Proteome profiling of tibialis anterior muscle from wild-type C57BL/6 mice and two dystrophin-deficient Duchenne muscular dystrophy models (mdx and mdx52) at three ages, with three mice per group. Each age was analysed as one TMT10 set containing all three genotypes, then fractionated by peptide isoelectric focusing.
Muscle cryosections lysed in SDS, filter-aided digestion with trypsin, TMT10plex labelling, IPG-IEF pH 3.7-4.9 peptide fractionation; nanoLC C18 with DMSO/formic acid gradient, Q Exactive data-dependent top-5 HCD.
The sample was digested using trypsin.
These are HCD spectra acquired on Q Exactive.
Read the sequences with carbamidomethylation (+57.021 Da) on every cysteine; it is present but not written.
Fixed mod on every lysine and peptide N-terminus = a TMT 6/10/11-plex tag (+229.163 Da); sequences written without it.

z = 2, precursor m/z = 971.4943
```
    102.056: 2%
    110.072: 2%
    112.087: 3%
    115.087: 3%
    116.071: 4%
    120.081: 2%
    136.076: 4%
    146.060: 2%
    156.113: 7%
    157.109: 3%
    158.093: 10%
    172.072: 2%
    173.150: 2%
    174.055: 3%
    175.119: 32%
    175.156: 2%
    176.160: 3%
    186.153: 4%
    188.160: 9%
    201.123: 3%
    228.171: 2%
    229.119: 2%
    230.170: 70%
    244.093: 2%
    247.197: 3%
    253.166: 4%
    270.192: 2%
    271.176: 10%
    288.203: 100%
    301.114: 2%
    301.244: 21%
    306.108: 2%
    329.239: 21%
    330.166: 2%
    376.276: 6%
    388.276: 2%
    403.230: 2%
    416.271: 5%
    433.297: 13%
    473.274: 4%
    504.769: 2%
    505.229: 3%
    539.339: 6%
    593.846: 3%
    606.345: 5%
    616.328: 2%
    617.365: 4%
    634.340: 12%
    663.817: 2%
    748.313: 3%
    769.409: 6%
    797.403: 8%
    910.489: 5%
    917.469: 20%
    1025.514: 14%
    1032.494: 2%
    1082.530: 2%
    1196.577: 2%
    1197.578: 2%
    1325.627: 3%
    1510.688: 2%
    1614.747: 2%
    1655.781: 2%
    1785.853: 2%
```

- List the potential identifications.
  VSW(diox)YLDGNEITDLR (confidence 90%)

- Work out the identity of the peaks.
  102.056: imm(E) | 112.087: imm(R-17) | 136.076: imm(Y) | 157.109: y(1)-18 | 158.093: y(1)-17 | 172.072: int(GN) | 175.119: y(1) | 201.123: int(LD-28) | 229.119: int(LD) | 230.170: intact tag | 244.093: int(NE) | 270.192: y(2)-18 | 271.176: y(2)-17 | 288.203: y(2) | 301.114: int(GNE) | 301.244: a(1) | 306.108: int(SW(diox)) | 329.239: b(1) | 330.166: int(ITD) | 388.276: a(2) | 403.230: y(3) | 416.271: b(2) | 606.345: a(3) | 616.328: b(3)-18 | 617.365: y(5) | 634.340: b(3) | 769.409: a(4) | 797.403: b(4) | 910.489: b(5) | 917.469: y(8) | 1025.514: b(6) | 1032.494: y(9) | 1082.530: b(7) | 1196.577: b(8) | 1197.578: b(8) 13C | 1325.627: b(9)

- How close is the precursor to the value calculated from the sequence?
  Since the calculated m/z is 971.4914, the error works out to +3.0 ppm.

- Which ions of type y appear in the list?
  y1, y2, y3, y5, y8 and y9.